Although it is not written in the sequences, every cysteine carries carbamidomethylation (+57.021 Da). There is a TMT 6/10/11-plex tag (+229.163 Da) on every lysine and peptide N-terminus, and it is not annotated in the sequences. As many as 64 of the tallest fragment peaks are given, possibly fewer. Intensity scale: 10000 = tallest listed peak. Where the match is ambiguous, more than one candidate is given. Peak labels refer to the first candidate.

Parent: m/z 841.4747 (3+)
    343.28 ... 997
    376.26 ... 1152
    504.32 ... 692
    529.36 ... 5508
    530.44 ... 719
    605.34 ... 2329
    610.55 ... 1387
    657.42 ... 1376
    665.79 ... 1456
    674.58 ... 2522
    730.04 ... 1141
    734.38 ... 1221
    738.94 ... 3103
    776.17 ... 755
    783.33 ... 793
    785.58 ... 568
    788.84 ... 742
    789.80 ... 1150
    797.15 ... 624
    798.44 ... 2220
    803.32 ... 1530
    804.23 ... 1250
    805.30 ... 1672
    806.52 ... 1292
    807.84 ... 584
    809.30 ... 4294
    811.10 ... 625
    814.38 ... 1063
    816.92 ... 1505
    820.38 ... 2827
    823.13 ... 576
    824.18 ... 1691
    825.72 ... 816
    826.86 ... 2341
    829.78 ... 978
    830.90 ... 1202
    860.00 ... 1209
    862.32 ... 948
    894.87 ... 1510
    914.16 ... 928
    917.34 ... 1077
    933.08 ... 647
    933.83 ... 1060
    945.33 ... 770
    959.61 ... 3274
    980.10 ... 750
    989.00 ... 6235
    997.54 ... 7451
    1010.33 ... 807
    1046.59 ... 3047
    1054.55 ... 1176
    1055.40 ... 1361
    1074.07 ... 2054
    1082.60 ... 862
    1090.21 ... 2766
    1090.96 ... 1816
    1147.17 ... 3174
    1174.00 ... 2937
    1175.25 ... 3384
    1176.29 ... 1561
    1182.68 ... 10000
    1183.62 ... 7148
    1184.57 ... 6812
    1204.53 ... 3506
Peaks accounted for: 376.26 (y1); 504.32 (y2); 605.34 (y3); 734.38 (y4); 862.32 (y5); 610.55 (y6^2+); 674.58 (y7^2+); 738.94 (y8^2+); 803.32 (y9^2+); 860.00 (y10^2+); 933.83 (y11^2+); 997.54 (y12^2+); 1055.40 (y13^2+); 1090.96 (y14^2+); 343.28 (b1); 529.36 (b3); 657.42 (b4); 917.34 (b6); 1046.59 (b7); 830.90 (b10^2+); 894.87 (b11^2+); 959.61 (b12^2+); 1010.33 (b13^2+); 1074.07 (b14^2+); 530.44 (b3 isotope)
Best match: LADQFLEEQKQETQK
Probability correct: 0.99
Close rivals: none
Chemical formula: C103[13C]12H187N24[15N]3O35
Theoretical neutral mass: 2521.3997 Da
Precursor error: +1.0 ppm
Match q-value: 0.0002
Source protein: Protein GOLM2 (GOLM2, Q6P4E1)
Taxon: Homo sapiens
Neutral mass: 2521.402 Da
Residues the ladder does not order: none

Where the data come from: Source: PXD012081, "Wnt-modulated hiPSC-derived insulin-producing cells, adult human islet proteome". The sample was sourced from Homo sapiens. The digesting enzyme was trypsin. Recorded with CID fragmentation (instrument: Orbitrap Fusion). Fragment m/z values are accurate only to about 0.5.